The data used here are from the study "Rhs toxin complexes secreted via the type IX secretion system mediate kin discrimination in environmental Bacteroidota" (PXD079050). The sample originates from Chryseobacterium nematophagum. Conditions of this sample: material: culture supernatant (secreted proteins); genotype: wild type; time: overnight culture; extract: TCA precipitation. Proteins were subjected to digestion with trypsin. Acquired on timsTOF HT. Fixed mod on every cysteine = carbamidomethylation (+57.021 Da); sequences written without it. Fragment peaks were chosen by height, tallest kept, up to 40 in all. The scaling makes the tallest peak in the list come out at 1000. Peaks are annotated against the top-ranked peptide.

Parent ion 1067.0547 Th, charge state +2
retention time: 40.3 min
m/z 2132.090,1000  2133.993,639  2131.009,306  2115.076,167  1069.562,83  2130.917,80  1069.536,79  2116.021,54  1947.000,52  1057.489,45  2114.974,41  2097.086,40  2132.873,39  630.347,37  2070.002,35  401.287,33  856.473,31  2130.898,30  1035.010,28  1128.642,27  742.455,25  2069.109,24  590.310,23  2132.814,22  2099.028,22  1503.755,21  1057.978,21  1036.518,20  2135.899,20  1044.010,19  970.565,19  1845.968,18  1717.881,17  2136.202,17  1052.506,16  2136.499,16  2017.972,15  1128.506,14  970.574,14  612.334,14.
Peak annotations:
401.287 y3
612.334 b7-H2O
630.347 b7
742.455 y6
970.565 y8
1128.642 y10
1503.755 y13
1717.881 y15
1845.968 y17
1947.000 y18
Sequences that fit: {"VSTGATLNM(ox)NGTLDNQVIIR": 0.90}
Precursor error: +2.5 ppm | Matched intensity: 8% | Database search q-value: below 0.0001 | Source protein: Right-handed parallel beta-helix repeat-containing protein (D1632_18045, A0A3M7L648) | Organism: Chryseobacterium nematophagum | Residues the ladder does not order: V1-S2, G4-A5, T6-L7, N8-N10, G11-T12, L13-D14, N15-V17, I18-R20